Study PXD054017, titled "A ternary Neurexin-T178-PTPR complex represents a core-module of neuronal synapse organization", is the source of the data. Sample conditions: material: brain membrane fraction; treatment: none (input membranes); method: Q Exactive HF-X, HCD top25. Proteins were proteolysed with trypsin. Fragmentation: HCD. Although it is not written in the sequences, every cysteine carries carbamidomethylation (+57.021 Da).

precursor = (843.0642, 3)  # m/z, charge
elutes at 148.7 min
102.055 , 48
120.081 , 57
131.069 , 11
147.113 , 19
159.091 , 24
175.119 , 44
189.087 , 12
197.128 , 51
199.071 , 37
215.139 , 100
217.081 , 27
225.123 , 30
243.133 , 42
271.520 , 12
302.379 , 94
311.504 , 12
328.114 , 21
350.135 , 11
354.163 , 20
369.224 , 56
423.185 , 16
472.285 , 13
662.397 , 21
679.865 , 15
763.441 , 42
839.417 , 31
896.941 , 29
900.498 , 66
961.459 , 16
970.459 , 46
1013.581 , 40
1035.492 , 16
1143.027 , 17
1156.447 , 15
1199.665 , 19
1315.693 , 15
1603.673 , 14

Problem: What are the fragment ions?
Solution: y1 +R at 175.12, y5 at 662.40, y6 +T at 763.44, y7 +H at 900.50, y8 +L at 1013.58, y9 +W at 1199.67, y13^2 at 839.42, y14^2 +D at 896.94, y15^2 +F at 970.46, y18^2 +ESE at 1143.03, b2 +EL at 243.13, y15-18^2 at 961.46, b2-18 at 225.12, b3-18 at 354.16, a1 at 102.06, a2 at 215.14, internal ES-28 at 189.09, internal ES-18 at 199.07, internal ES at 217.08, internal FDS at 350.14, imm(F) at 120.08, imm(W) at 159.09

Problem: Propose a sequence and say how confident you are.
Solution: ELESEFDSFEDWLHTFNLLR (99%)